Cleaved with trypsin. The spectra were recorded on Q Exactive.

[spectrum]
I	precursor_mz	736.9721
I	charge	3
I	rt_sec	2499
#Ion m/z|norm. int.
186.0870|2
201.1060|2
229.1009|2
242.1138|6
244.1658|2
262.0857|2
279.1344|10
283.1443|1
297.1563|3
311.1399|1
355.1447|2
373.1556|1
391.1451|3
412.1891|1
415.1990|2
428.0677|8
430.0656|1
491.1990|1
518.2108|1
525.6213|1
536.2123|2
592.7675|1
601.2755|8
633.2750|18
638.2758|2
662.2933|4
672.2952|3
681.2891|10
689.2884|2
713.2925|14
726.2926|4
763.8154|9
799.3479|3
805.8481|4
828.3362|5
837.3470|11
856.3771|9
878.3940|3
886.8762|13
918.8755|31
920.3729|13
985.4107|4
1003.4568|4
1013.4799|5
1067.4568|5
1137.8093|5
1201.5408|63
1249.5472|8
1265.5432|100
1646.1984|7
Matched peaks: 201.1060 = PM-CO internal; 229.1009 = PM internal; 242.1138 = b3; 262.0857 = TC[+57.0215] internal; 283.1443 = YF-CO internal; 311.1399 = YF internal; 355.1447 = b4-H2O; 373.1556 = b4; 412.1891 = YFT internal; 518.2108 = b5-H2O; 536.2123 = b5; 601.2755 = y11-CH4SO 2+; 633.2750 = y11 2+; 662.2933 = y6-CH4SO; 681.2891 = y12-CH4SO 2+; 713.2925 = y12 2+; 726.2926 = y6; 763.8154 = y13 2+; 799.3479 = y7-CH4SO; 828.3362 = y14-H2O 2+; 837.3470 = y14 2+; 856.3771 = y8-CH4SO; 886.8762 = y15-CH4SO 2+; 918.8755 = y15 2+; 920.3729 = y8; 1201.5408 = y11-CH4SO; 1265.5432 = y11
Proposed sequence: SGPMYFTC[+57.0215]PTFGHC[+57.0215]QSGM[+15.9949]K [0.99]
Share of listed intensity explained: 79%
Cleavages seen: 8 of 18
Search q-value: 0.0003